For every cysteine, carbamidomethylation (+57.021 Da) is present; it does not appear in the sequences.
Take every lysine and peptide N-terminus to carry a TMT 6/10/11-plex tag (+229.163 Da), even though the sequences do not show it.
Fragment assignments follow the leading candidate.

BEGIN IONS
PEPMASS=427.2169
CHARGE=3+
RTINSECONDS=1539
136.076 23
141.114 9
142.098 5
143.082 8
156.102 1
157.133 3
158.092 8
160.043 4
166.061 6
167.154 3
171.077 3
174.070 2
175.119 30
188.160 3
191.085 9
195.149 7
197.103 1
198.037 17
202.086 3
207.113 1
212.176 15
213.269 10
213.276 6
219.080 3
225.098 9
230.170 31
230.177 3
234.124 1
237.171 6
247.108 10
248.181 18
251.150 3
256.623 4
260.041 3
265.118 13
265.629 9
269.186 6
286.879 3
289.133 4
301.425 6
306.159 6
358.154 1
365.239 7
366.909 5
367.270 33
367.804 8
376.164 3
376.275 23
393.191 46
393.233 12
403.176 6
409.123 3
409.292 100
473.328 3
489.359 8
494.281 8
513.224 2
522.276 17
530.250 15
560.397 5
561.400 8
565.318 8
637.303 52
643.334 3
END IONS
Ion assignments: 175.119 -> y1; 306.159 -> y2; 393.191 -> y3; 530.250 -> y4; 265.629 -> y4^2+; 643.334 -> y5; 393.233 -> b1; 522.276 -> b2; 637.303 -> b3; 158.092 -> y1-17; 289.133 -> y2-17; 376.164 -> y3-17; 513.224 -> y4-17; 256.623 -> y4-18^2+; 365.239 -> a1; 494.281 -> a2; 136.076 -> immonium Y; 230.170 -> whole tag
Candidate sequences:
  YEDIHSMR (0.99)
Modified residues: only the fixed ones
Elemental formula: C52[13C]4H87N14[15N]O17S
Theoretical neutral mass: 1278.6230 Da
Precursor mass error: +4.6 ppm
From protein: TBC1 domain family member 8B (Tbc1d8b, A3KGB4)
Protein positions: 757-764
Taxon: Mus musculus
Precursor neutral mass: 1278.629 Da

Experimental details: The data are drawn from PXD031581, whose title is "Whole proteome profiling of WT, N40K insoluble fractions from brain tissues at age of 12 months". Origin (species): Mus musculus. Recorded for this sample: run type: fraction series; material: hippocampus; time: 12 months of age; extract: RIPA-insoluble fraction (8 M urea, 2% SDS); tmt mix: wild type and N40K transgenic; fraction: 29. Proteolytic enzyme: trypsin. Instrument: Q Exactive HF, HCD.